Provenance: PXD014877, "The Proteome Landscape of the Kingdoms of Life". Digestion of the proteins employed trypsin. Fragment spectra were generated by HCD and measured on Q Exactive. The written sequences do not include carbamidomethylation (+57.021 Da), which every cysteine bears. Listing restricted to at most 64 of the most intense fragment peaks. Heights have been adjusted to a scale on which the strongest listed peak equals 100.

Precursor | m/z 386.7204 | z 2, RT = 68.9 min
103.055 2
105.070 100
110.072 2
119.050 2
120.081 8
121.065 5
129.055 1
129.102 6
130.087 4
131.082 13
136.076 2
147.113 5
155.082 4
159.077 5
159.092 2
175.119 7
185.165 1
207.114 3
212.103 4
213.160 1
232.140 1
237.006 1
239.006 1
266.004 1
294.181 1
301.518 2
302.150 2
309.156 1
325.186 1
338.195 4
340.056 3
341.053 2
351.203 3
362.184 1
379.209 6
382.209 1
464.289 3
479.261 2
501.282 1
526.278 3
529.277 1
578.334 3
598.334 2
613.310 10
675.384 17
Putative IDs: {"PPNIGFK": "near certain"}
Mods: none
Formula: C37H57N9O9
Intensity explained: 22%
Bond coverage: 6 of 6
Neutral mass: 771.426 Da
Order taken from the database: none
Peak identities: 120.081: Imm-F, 129.102: y1-H2O+, 130.087: y1-NH3+, 147.113: y1+, 294.181: y2+, 309.156: b3+, 338.195: y6++, 351.203: y3+, 464.289: y4+, 479.261: b5+, 578.334: y5+, 675.384: y6+